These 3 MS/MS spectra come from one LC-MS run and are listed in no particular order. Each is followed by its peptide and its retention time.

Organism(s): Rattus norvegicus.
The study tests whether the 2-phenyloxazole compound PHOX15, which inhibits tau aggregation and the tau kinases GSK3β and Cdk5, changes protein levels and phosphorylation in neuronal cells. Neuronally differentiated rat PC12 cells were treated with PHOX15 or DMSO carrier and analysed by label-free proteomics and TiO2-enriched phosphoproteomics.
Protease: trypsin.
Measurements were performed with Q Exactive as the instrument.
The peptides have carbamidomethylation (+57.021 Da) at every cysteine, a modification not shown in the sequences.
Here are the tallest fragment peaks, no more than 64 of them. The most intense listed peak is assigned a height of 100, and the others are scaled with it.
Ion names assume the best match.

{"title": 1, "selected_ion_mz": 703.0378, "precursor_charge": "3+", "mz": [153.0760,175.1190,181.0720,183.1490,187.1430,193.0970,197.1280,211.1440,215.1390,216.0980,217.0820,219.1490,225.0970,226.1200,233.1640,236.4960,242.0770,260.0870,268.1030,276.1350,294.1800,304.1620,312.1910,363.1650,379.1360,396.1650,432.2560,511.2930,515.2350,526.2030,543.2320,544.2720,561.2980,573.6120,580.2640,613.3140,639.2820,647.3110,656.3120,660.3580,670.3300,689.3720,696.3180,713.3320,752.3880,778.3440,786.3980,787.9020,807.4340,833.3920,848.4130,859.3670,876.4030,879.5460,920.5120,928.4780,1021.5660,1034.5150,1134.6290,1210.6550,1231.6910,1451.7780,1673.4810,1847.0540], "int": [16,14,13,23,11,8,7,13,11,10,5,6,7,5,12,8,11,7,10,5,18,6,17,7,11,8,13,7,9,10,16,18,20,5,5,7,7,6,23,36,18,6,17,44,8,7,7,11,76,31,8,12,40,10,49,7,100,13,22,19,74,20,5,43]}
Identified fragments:
175.1190 y1 +R
304.1620 y2 +E
432.2560 y3 +K
561.2980 y4 +E
660.3580 y5 +V
807.4340 y6 +F
920.5120 y7 +L
1021.5660 y8 +T
511.2930 y8++
1231.6910 y10 +PI
1451.7780 y12 +GY
181.0720 b1 +[Carbamyl]-H
268.1030 b2 +S
396.1650 b3 +Q
543.2320 b4 +F
656.3120 b5 +I
713.3320 b6 +G
876.4030 b7 +Y
544.2720 y4-NH3
689.3720 y11-NH3++
379.1360 b3-NH3
526.2030 b4-NH3
639.2820 b5-NH3
696.3180 b6-NH3
859.3670 b7-NH3
153.0760 a1
515.2350 a4
183.1490 PI-CO internal
187.1430 IT-CO internal
197.1280 IT-H2O internal
211.1440 PI internal
215.1390 IT internal
216.0980 SQ internal
276.1350 QF internal
294.1800 PIT-H2O internal
312.1910 PIT internal
363.1650 SQF internal
Proposed peptide: [Carbamyl]-HSQFIGYPITLFVEKER
Probability correct: 90%
tR = 114.0 min

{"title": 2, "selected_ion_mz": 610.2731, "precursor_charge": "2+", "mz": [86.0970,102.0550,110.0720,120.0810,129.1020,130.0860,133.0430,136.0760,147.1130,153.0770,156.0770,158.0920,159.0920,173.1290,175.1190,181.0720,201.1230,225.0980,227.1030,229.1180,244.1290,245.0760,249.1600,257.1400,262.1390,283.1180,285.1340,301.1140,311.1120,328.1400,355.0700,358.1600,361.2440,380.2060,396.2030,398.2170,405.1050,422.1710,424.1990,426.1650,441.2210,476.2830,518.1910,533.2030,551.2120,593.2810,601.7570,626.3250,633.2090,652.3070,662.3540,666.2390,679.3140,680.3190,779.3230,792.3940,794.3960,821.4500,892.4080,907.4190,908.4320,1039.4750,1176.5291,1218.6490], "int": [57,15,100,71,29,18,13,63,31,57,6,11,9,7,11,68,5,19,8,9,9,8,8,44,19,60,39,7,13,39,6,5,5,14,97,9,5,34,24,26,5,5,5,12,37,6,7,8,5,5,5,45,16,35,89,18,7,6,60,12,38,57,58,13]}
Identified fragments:
147.1130 y1 +K
262.1390 y2 +D
422.1710 y3 +C
551.2120 y4 +E
666.2390 y5 +D
779.3230 y6 +L
892.4080 y7 +I
1039.4750 y8 +F
181.0720 b1 +[Carbamyl]-H
328.1400 b2 +F
441.2210 b3 +I
129.1020 y1-H2O
130.0860 y1-NH3
244.1290 y2-H2O
533.2030 y4-H2O
153.0770 a1
601.7570 precursor-NH3++
201.1230 LD-CO internal
229.1180 LD internal
245.0760 DE internal
358.1600 LDE internal
405.1050 DEC internal
518.1910 LDEC internal
86.0970 imm L/I
102.0550 imm E
110.0720 imm H
120.0810 imm F
133.0430 imm C(cam)
Proposed peptide: [Carbamyl]-HFILDECDK
Probability correct: 90%
tR = 88.3 min

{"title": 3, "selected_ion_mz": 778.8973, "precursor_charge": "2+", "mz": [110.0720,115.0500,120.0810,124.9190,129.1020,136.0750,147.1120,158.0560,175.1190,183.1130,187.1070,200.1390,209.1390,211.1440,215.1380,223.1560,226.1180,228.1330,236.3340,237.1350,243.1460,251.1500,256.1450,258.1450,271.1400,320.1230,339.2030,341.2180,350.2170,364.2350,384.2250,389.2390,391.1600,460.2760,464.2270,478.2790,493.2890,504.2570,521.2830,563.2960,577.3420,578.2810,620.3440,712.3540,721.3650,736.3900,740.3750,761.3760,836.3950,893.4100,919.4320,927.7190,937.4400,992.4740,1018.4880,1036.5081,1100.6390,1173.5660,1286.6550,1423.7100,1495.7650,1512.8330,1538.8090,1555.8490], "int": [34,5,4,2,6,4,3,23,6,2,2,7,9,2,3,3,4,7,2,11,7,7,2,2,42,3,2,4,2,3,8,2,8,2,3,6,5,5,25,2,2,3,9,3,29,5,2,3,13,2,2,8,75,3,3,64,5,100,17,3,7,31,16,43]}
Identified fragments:
175.1190 y1 +R
464.2270 y4 +GMT
563.2960 y5 +V
721.3650 y7 +TG
836.3950 y8 +D
937.4400 y9 +T
1036.5081 y10 +V
1173.5660 y11 +H
1286.6550 y12 +L
158.0560 b1 +[Carbamyl]-N
271.1400 b2 +L
384.2250 b3 +L
521.2830 b4 +H
919.4320 y9-H2O
578.2810 y11-H2O++
504.2570 b4-NH3
243.1460 a2
493.2890 a4
209.1390 HV-CO internal
223.1560 LH-CO internal
237.1350 HV internal
251.1500 LH internal
258.1450 TGV internal
350.2170 LHV internal
364.2350 LLH internal
110.0720 imm H
Proposed peptide: [Carbamyl]-NLLHVTDTGVGMTR
Probability correct: 90%
tR = 99.2 min